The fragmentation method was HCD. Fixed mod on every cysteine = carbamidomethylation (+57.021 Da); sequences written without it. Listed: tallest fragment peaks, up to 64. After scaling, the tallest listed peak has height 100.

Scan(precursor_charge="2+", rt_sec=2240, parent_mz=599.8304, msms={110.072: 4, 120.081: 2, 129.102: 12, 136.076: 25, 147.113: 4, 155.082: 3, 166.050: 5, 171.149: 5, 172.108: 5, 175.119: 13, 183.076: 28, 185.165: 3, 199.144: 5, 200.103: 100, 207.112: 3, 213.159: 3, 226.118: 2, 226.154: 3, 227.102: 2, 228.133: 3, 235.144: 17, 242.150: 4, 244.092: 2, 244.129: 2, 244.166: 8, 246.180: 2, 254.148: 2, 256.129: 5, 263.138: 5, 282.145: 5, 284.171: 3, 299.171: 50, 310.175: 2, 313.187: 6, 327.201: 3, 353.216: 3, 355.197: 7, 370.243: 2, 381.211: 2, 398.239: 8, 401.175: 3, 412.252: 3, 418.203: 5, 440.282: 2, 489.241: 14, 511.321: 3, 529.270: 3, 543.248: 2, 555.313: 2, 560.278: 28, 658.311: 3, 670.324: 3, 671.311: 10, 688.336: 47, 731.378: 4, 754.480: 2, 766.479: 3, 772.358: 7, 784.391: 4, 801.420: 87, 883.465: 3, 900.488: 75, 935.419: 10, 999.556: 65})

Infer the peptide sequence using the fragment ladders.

Precursor m/z 599.8304, charge 2+, neutral mass 1197.646 Da.

The y ladder begins at 19.018 (water plus a proton) and is read from the C-terminus:
y1 175.119: +156.101 = R
y3 418.203: +243.084 = perhaps D + Q, or E + N, or G + W (order unknown)
y4 489.241: +71.038 = A
y5 560.278: +71.037 = A
y6 688.336: +128.058 = Q
y7 801.420: +113.084 = L/I
y8 900.488: +99.068 = V
y9 999.556: +99.068 = V
MH+ exceeds the last y ion by 199.10, corresponding to perhaps A + Q (order unknown)

The b ladder begins at 1.007 (a proton) and is read from the N-terminus:
b2 200.103: +199.096 = perhaps A + Q (order unknown)
b3 299.171: +99.068 = V
b4 398.239: +99.068 = V
b5 511.321: +113.082 = L/I

Partial sequence: <199.096>VVLQAA<243.084>R. I and L are not distinguished.

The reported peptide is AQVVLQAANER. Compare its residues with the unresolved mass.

AQ accounts for the 199.096 gap (calc. 199.096).
NE accounts for the 243.084 gap (calc. 243.086).
The peptide's calculated mass is 1197.647 Da.

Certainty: 99%
Ion assignments: 171.15 is int. VV-CO, 172.11 is a2, 175.12 is y1, 183.08 is b2-NH3, 185.17 is int. VL-CO, 199.14 is int. VV, 200.10 is b2, 213.16 is int. VL, 228.13 is int. QV, 242.15 is int. LQ, 244.09 is int. NE, 282.15 is b3-NH3, 299.17 is b3, 313.19 is int. LQA, 327.20 is int. QVV, 370.24 is a4, 381.21 is b4-NH3, 398.24 is b4, 401.18 is y3-NH3, 412.25 is int. VLQA, 418.20 is y3, 489.24 is y4, 511.32 is b5, 543.25 is y5-NH3, 560.28 is y5, 670.32 is y6-H2O, 671.31 is y6-NH3, 688.34 is y6, 784.39 is y7-NH3, 801.42 is y7, 883.47 is y8-NH3, 900.49 is y8, 999.56 is y9